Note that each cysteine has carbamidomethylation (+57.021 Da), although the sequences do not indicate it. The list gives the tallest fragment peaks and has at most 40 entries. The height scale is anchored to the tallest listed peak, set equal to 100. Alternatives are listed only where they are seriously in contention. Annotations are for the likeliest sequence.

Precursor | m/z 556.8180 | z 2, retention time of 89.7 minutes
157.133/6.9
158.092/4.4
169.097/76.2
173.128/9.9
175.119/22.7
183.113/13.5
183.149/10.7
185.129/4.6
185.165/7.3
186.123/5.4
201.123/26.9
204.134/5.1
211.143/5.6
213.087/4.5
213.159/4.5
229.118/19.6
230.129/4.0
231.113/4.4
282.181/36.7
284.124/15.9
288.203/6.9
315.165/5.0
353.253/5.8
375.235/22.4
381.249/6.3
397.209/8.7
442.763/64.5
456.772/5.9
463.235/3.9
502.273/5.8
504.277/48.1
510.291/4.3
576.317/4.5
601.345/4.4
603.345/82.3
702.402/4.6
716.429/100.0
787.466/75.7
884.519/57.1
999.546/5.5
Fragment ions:
175.12  y1 +R
288.20  y2 +L
375.24  y3 +S
504.28  y4 +E
603.35  y5 +V
716.43  y6 +L
787.47  y7 +A
884.52  y8 +P
442.76  y8^2
999.55  y9 +D
229.12  b2 +LD
397.21  b4 +PA
510.29  b5 +L
158.09  y1-17
201.12  a2
157.13  internal-AL-28
169.10  internal-PA
185.13  internal-AL
185.17  internal-LV-28
213.09  internal-DP
213.16  internal-LV
282.18  internal-PAL
284.12  internal-DPA
381.25  internal-PALV
Assignment: LDPALVESLR 99%
Modifications: none
Formula: C49H85N13O16
Monoisotopic mass: 1111.6237 Da
Cleavages seen: 9 of 9
Organism: Ruegeria pomeroyi

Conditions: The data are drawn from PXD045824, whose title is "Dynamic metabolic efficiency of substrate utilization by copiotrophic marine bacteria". Species listed for the study: Alteromonas macleodii and Ruegeria pomeroyi DSS-3. Experimental condition: strain: DSS-3; material: cells; medium: acetate. Proteolysis was carried out with trypsin. Acquisition was done on Orbitrap Fusion.